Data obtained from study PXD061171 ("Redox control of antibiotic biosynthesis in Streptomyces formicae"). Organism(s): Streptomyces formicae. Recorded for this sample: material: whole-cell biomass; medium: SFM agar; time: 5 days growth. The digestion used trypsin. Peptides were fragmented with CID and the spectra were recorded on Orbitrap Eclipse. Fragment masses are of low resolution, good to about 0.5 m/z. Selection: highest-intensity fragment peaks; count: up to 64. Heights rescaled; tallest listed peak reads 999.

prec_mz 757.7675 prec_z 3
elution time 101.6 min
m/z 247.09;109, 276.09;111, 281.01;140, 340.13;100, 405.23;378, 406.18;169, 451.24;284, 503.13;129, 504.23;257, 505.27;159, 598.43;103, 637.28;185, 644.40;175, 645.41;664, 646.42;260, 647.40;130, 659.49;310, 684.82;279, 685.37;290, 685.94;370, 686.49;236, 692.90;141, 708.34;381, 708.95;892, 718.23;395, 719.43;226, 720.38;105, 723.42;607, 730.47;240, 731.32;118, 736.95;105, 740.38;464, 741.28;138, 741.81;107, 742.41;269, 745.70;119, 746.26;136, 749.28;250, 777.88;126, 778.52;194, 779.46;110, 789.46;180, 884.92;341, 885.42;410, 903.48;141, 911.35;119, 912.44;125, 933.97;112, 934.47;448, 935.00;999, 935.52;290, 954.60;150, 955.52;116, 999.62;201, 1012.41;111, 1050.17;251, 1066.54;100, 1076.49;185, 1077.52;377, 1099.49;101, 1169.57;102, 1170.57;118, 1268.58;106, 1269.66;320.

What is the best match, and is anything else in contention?
(tmtpro)-GALVLPVSAQEIADVVETR
How sure: high, 99%

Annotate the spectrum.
[(276.09, "y2"), (405.23, "y3"), (504.23, "y4"), (645.41, "b4"), (646.42, "b4 13C"), (659.49, "y12²⁺"), (685.37, "b11²⁺"), (708.95, "y13²⁺"), (718.23, "y6"), (719.43, "y6 13C"), (730.47, "a5"), (740.38, "b5-H2O"), (741.28, "b5-H2O 13C"), (742.41, "b12²⁺"), (777.88, "b13²⁺"), (789.46, "y7"), (884.92, "b15²⁺"), (934.47, "b16²⁺"), (954.60, "b7")]